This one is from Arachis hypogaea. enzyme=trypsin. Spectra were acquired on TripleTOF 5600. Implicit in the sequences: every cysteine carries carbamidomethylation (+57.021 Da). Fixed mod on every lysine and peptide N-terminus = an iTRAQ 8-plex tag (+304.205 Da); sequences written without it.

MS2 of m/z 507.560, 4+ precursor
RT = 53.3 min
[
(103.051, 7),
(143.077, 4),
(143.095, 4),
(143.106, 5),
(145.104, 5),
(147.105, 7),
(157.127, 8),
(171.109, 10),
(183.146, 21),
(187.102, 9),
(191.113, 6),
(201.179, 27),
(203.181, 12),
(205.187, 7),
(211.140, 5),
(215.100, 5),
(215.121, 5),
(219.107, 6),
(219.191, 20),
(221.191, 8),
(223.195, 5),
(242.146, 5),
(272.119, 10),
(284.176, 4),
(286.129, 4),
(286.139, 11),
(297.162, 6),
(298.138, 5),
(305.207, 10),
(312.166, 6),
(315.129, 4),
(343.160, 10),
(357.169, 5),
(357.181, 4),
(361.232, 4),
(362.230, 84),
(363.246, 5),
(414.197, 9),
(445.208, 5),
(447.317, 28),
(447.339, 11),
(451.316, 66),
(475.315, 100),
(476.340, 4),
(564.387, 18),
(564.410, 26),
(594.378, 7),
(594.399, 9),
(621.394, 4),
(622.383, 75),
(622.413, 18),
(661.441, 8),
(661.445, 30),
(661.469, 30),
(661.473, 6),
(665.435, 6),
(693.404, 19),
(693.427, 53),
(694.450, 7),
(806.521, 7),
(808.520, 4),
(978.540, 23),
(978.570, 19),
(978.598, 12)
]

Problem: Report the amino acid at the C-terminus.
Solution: K, lysine.

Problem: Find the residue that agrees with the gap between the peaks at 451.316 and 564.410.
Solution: Gap: 113.094 | Match: leucine or isoleucine (L/I) | Residue mass: 113.084

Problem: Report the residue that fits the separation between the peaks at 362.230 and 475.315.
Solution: gap=113.085; residue=leucine or isoleucine (L/I); residue mass=113.084

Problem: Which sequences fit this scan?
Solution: GIFAIGDVAAFPLK
Match confidence: 99%
Also possible: nothing close

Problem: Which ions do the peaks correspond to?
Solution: b2 at 475.32 | b1 at 362.23 | b3 at 622.38 | y1 at 451.32 | b4 at 693.43 | y3 at 661.45 | a2 at 447.32 | y2 at 564.41 | b7 at 978.57 | internal IGD at 286.14 | internal GDVA at 343.16 | a3 at 594.40 | b5 at 806.52 | internal DV at 215.10 | y4 at 808.52

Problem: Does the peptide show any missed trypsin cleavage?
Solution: None present.

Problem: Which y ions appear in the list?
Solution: y1, y2, y3 and y4.

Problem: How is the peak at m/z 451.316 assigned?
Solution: m/z 451.316 is y1: the last residue (K), charge 1+.